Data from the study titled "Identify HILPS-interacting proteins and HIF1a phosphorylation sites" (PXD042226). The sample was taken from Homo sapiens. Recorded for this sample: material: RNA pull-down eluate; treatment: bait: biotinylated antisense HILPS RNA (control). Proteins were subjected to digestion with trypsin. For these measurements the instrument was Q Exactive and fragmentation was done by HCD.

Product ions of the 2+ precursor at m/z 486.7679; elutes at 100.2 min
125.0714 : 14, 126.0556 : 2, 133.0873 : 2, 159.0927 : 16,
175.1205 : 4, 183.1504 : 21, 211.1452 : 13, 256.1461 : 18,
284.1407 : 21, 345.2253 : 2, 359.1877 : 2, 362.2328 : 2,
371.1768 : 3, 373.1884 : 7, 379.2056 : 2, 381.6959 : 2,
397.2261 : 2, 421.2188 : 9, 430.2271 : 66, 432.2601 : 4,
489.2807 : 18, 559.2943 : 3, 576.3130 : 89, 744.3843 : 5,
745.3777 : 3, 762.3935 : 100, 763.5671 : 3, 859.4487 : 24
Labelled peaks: y1 +R (175.12) | y3 +GL (345.23) | y4 +S (432.26) | y5 +G (489.28) | y6 +S (576.31) | y7 +W (762.39) | y7^2 (381.70) | y8 +P (859.45) | y8^2 (430.23) | b2 +LP (211.15) | b3 +W (397.23) | y7-H2O (744.38) | y7-NH3^2 (373.19) | y8-H2O^2 (421.22) | a2 (183.15) | int PW-CO (256.15) | int PW (284.14) | W immonium (159.09)
Candidates, best first:
- LPWSGSGLR (secure)
PTMs: none; Calculated mass: 971.5189 Da; Precursor error: +2.4 ppm; Explained intensity: 92%; Bonds covered: 7 of 8; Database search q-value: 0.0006; Protein's organism: Homo sapiens; Neutral mass: 971.521 Da; Cleavage: one end was not made by the enzyme; Residues whose order the peaks leave open: G7-L8